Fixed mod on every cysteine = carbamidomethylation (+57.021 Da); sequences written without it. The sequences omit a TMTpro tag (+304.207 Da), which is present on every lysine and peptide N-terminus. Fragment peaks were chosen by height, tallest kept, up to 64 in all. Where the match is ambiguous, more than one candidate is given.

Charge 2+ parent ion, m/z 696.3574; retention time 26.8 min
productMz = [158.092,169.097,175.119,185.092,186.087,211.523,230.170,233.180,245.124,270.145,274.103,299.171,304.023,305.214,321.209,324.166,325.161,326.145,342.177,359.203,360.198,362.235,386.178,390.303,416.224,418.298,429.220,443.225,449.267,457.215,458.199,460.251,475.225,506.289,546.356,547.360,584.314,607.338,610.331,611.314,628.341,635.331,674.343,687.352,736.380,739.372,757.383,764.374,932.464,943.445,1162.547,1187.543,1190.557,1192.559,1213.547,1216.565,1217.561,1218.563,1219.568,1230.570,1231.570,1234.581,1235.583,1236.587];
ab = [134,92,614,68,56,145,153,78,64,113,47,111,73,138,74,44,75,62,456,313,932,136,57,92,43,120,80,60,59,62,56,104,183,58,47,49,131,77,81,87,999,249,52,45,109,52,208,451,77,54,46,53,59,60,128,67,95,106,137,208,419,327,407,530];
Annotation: 158.09: y1-NH3, 169.10: int(PA), 175.12: y1, 185.09: int(PS), 245.12: y2-NH3, 270.15: int(PAT), 274.10: int(SGE), 305.21: intact tag, 342.18: y3-NH3, 359.20: y3, 362.24: b1, 443.23: y4-NH3, 449.27: b2, 460.25: y4, 506.29: b3, 607.34: a4, 610.33: y6-H2O, 611.31: y6-NH3, 628.34: y6, 635.33: b4, 687.35: parent-H2O^2, 736.38: a5, 739.37: y7-H2O, 757.38: y7, 764.37: b5, 932.46: b7, 943.45: y9
Assignment: GSGEEPATPSR
Probability correct: 99%
PTMs: only the fixed ones | Molecular formula: C51[13C]7H95N15[15N]2O22 | Calculated monoisotopic mass: 1390.7013 Da | Precursor mass error: -0.8 ppm | Matched intensity: 48% | Cleavages seen: 8 of 10 | From protein: Ran GTPase-activating protein 1 (Rangap1, A0A0G2K5R3) | Measured neutral mass: 1390.700 Da | Order taken from the database: P6-A7, P9-S10

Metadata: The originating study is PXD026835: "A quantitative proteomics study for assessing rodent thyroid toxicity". Sampled organism(s): Rattus norvegicus. Experimental condition: strain: Wistar (RjHan:WI), male; material: liver; fraction: 2. Digestion enzyme: trypsin. Peptides were fragmented with HCD and the spectra were recorded on Q Exactive HF.